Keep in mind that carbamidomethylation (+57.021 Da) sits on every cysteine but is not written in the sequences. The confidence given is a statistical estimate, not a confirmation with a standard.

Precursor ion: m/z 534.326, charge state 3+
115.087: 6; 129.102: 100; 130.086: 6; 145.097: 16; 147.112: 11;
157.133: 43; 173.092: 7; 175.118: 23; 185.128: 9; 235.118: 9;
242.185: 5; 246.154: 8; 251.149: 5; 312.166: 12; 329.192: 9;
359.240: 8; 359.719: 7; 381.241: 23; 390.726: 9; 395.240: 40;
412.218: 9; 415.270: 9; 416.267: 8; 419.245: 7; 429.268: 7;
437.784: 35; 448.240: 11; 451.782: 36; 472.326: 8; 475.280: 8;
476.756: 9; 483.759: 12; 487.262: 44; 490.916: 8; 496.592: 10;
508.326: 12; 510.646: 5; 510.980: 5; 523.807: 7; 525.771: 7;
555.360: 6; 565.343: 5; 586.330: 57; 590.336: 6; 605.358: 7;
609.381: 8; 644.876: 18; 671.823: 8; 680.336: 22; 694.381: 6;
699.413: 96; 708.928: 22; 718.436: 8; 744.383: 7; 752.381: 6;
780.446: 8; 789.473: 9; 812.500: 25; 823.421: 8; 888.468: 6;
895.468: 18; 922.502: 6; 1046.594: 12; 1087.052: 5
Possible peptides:
1. ALKKNPHIIVGTPGR, 0.99
Monoisotopic mass: 1599.9573 Da
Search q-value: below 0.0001
Stretches of unproven order: K4-N5, G11-T12, P13-G14
Peak annotations: y1 = 175.118, y3 = 329.192, y5 = 487.262, y6 = 586.330, y7 = 699.413, y8 = 812.500, y9++ = 475.280, y10++ = 523.807, y12++ = 644.876, y13++ = 708.928, y14+++ = 510.646, b2 = 185.128, b5 = 555.360, b7 = 789.473, b7++ = 395.240, b8++ = 451.782, b9++ = 508.326, y3-NH3 = 312.166, a2 = 157.133, internal-PH = 235.118, internal-LK = 242.185, internal-HI = 251.149, y14+++ iso1 = 510.980

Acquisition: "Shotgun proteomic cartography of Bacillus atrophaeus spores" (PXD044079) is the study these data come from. Species: Bacillus atrophaeus ATCC 9372. Sample details: strain: ATCC 9372; material: spores; extract: SDS-PAGE single band, trypsin digest. Peptides were produced with trypsin as the protease. The experiment used Q Exactive HF as its mass spectrometer.